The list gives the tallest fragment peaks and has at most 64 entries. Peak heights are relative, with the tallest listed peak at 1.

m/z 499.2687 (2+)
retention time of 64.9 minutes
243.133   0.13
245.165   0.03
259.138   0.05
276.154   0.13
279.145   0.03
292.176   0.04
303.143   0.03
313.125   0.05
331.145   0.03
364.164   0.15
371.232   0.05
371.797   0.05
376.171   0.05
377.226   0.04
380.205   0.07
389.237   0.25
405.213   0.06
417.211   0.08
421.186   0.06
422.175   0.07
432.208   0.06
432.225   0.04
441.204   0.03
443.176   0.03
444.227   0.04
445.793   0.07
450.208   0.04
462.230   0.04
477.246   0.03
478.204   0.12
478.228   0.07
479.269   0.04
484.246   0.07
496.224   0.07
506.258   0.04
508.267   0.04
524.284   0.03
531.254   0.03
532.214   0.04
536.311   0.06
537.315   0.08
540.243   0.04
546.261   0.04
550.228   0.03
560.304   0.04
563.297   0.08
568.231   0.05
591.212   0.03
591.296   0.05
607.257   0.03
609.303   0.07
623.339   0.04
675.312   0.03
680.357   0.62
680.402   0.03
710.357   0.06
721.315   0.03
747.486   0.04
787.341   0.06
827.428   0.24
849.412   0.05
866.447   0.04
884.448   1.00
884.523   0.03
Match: IGFGSFLEK
Confidence: 0.99
Matched intensity: 54%
Cleavages seen: 7 of 8
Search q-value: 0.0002
Order not fixed by the main ion series: E8-K9
Peak assignments: y8 (884.448) | y6 (680.357) | y3 (389.237) | y7 (827.428) | y2 (276.154) | internal LE (243.133) | b6 (609.303) | y7-H2O^2+ (405.213) | y4 (536.311) | b6-H2O (591.296) | y3-H2O (371.232) | y8-H2O (866.447) | b5 (462.230) | b5-H2O (444.227) | y5 (623.339)

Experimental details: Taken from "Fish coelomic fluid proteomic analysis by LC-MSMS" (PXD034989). Cleavage enzyme: trypsin. The instrument used was timsTOF Pro.